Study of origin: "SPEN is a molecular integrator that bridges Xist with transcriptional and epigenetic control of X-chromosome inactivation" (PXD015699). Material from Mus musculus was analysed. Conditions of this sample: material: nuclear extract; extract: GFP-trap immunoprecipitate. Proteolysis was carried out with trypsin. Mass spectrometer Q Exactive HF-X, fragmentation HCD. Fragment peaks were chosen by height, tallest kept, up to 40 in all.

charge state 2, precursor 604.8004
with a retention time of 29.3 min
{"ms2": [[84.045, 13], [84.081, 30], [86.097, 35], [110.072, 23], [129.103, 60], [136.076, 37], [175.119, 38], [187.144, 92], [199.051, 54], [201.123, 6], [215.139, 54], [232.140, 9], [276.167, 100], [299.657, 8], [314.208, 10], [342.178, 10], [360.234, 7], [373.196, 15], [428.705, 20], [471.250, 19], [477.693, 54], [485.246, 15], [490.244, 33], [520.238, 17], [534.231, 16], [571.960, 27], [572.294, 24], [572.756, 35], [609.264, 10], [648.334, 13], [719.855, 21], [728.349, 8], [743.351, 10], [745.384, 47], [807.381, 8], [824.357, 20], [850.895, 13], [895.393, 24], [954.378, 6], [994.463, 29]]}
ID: TIVASQSSMER (confident)
Modified residues: none; Molecular formula: C48H85N15O19S; Calculated mass: 1207.5867 Da; Precursor error: -0.4 ppm; Bond coverage: 5 of 10; Source protein: Retroelement silencing factor 1 (Resf1, Q5DTW7); Organism: Mus musculus; Precursor neutral mass: 1207.586 Da
Assigned peaks: {"Imm-E-H2O": 84.045, "Imm-L/I": 86.097, "y1": 175.119, "a2": 187.144, "b2": 215.139, "b3": 314.208, "y5": 609.264, "y7": 824.357, "y8": 895.393, "y9": 994.463}